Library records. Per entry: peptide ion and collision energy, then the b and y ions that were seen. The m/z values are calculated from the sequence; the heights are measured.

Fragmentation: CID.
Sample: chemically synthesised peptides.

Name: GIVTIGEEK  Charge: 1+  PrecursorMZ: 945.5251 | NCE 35
• m_z: 276.155 abundance: 6 ion: y2
• m_z: 371.229 abundance: 10 ion: b4
• m_z: 405.198 abundance: 7 ion: y3
• m_z: 462.219 abundance: 82 ion: y4
• m_z: 484.313 abundance: 5 ion: b5
• m_z: 541.334 abundance: 3 ion: b6
• m_z: 575.304 abundance: 55 ion: y5
• m_z: 670.377 abundance: 11 ion: b7
• m_z: 676.351 abundance: 100 ion: y6
• m_z: 775.420 abundance: 39 ion: y7
• m_z: 799.420 abundance: 12 ion: b8
• m_z: 888.504 abundance: 1 ion: y8

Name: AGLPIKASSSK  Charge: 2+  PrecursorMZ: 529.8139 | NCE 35
• m_z: 242.150 abundance: 3 ion: b3
• m_z: 321.177 abundance: 1 ion: y3
• m_z: 339.203 abundance: 3 ion: b4
• m_z: 408.209 abundance: 4 ion: y4
• m_z: 409.243 abundance: 100 ion: y8++
• m_z: 452.287 abundance: 2 ion: b5
• m_z: 456.761 abundance: 3 ion: b10++
• m_z: 465.785 abundance: 16 ion: y9++
• m_z: 479.246 abundance: 8 ion: y5
• m_z: 494.295 abundance: 4 ion: y10++
• m_z: 607.341 abundance: 14 ion: y6
• m_z: 651.419 abundance: 1 ion: b7
• m_z: 720.425 abundance: 5 ion: y7
• m_z: 738.451 abundance: 1 ion: b8
• m_z: 817.478 abundance: 42 ion: y8
• m_z: 825.483 abundance: 2 ion: b9
• m_z: 912.515 abundance: 5 ion: b10
• m_z: 930.562 abundance: 10 ion: y9

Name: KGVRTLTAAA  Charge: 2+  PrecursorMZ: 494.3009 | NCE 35
• m_z: 161.092 abundance: 3 ion: y2
• m_z: 232.129 abundance: 1 ion: y3
• m_z: 328.216 abundance: 2 ion: b6++
• m_z: 333.177 abundance: 2 ion: y4
• m_z: 378.740 abundance: 8 ion: b7++
• m_z: 401.743 abundance: 2 ion: y8++
• m_z: 414.259 abundance: 45 ion: b8++
• m_z: 430.253 abundance: 13 ion: y9++
• m_z: 441.293 abundance: 37 ion: b4
• m_z: 446.261 abundance: 8 ion: y5
• m_z: 449.777 abundance: 100 ion: b9++
• m_z: 542.341 abundance: 3 ion: b5
• m_z: 547.309 abundance: 1 ion: y6
• m_z: 655.425 abundance: 8 ion: b6
• m_z: 703.410 abundance: 3 ion: y7
• m_z: 756.473 abundance: 4 ion: b7
• m_z: 802.478 abundance: 1 ion: y8
• m_z: 827.510 abundance: 11 ion: b8
• m_z: 859.500 abundance: 24 ion: y9
• m_z: 898.547 abundance: 2 ion: b9

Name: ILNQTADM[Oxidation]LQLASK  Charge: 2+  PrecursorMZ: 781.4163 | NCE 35
• m_z: 227.175 abundance: 3 ion: b2
• m_z: 234.145 abundance: 14 ion: y2
• m_z: 305.182 abundance: 31 ion: y3
• m_z: 341.218 abundance: 9 ion: b3
• m_z: 418.266 abundance: 51 ion: y4
• m_z: 469.277 abundance: 13 ion: b4
• m_z: 546.325 abundance: 33 ion: y5
• m_z: 547.282 abundance: 7 ion: y10++
• m_z: 570.325 abundance: 24 ion: b5
• m_z: 611.311 abundance: 10 ion: y11++
• m_z: 641.362 abundance: 17 ion: b6
• m_z: 659.409 abundance: 93 ion: y6
• m_z: 668.332 abundance: 84 ion: y12++
• m_z: 724.874 abundance: 21 ion: y13++
• m_z: 756.389 abundance: 17 ion: b7
• m_z: 806.444 abundance: 29 ion: y7
• m_z: 903.424 abundance: 7 ion: b8
• m_z: 921.471 abundance: 77 ion: y8
• m_z: 992.508 abundance: 100 ion: y9
• m_z: 1016.508 abundance: 19 ion: b9
• m_z: 1093.556 abundance: 90 ion: y10
• m_z: 1144.567 abundance: 41 ion: b10
• m_z: 1221.614 abundance: 23 ion: y11
• m_z: 1257.651 abundance: 43 ion: b11
• m_z: 1328.688 abundance: 59 ion: b12
• m_z: 1335.657 abundance: 20 ion: y12
• m_z: 1415.720 abundance: 11 ion: b13

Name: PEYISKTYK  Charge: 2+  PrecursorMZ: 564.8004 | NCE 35
• m_z: 227.103 abundance: 37 ion: b2
• m_z: 310.176 abundance: 6 ion: y2
• m_z: 370.221 abundance: 1 ion: y6++
• m_z: 390.166 abundance: 30 ion: b3
• m_z: 411.224 abundance: 10 ion: y3
• m_z: 451.753 abundance: 9 ion: y7++
• m_z: 491.748 abundance: 5 ion: b8++
• m_z: 503.250 abundance: 14 ion: b4
• m_z: 516.274 abundance: 15 ion: y8++
• m_z: 539.319 abundance: 6 ion: y4
• m_z: 590.282 abundance: 4 ion: b5
• m_z: 626.351 abundance: 34 ion: y5
• m_z: 718.377 abundance: 7 ion: b6
• m_z: 739.435 abundance: 34 ion: y6
• m_z: 819.425 abundance: 4 ion: b7
• m_z: 902.498 abundance: 100 ion: y7
• m_z: 982.488 abundance: 11 ion: b8
• m_z: 1031.541 abundance: 13 ion: y8

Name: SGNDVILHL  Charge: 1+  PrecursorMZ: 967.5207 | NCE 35
• m_z: 374.131 abundance: 2 ion: b4
• m_z: 382.245 abundance: 14 ion: y3
• m_z: 473.199 abundance: 3 ion: b5
• m_z: 495.329 abundance: 8 ion: y4
• m_z: 586.283 abundance: 8 ion: b6
• m_z: 594.397 abundance: 8 ion: y5
• m_z: 699.367 abundance: 13 ion: b7
• m_z: 709.424 abundance: 2 ion: y6
• m_z: 823.467 abundance: 2 ion: y7
• m_z: 836.426 abundance: 100 ion: b8

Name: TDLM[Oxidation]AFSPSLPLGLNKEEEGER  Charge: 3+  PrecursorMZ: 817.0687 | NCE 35
• m_z: 330.166 abundance: 3 ion: b3
• m_z: 477.201 abundance: 8 ion: b4
• m_z: 548.238 abundance: 10 ion: b5
• m_z: 580.781 abundance: 1 ion: y10++
• m_z: 685.849 abundance: 16 ion: y12++
• m_z: 695.307 abundance: 14 ion: b6
• m_z: 742.391 abundance: 2 ion: y13++
• m_z: 748.311 abundance: 1 ion: y6
• m_z: 782.339 abundance: 8 ion: b7
• m_z: 785.907 abundance: 4 ion: y14++
• m_z: 834.434 abundance: 60 ion: y15++
• m_z: 877.950 abundance: 99 ion: y16++
• m_z: 879.392 abundance: 16 ion: b8
• m_z: 951.484 abundance: 100 ion: y17++
• m_z: 987.002 abundance: 92 ion: y18++
• m_z: 990.449 abundance: 1 ion: y8
• m_z: 1060.520 abundance: 39 ion: y19++
• m_z: 1079.508 abundance: 2 ion: b10
• m_z: 1117.062 abundance: 2 ion: y20++
• m_z: 1370.691 abundance: 1 ion: y12